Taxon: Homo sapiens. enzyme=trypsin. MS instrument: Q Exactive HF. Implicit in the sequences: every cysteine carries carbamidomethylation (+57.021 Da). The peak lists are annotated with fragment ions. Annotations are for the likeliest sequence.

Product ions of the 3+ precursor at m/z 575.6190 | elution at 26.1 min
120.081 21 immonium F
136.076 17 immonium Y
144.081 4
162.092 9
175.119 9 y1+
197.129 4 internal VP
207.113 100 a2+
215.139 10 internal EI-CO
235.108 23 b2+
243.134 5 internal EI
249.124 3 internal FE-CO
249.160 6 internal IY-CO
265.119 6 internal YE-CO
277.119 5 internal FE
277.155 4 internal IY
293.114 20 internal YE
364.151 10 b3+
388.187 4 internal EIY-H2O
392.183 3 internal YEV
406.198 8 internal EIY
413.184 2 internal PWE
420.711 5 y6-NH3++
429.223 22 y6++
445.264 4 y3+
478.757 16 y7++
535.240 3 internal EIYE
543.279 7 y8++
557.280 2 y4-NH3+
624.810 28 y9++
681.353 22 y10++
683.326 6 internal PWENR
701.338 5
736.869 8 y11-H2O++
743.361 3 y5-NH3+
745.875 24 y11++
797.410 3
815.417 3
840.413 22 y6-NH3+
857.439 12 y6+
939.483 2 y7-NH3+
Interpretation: SFEIYEVPWENRR (confident)
Modifications: none | Monoisotopic mass: 1723.8318 Da | Matched intensity: 95% | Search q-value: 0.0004 | Protein's organism: Homo sapiens | Cleavage: one end was not made by the enzyme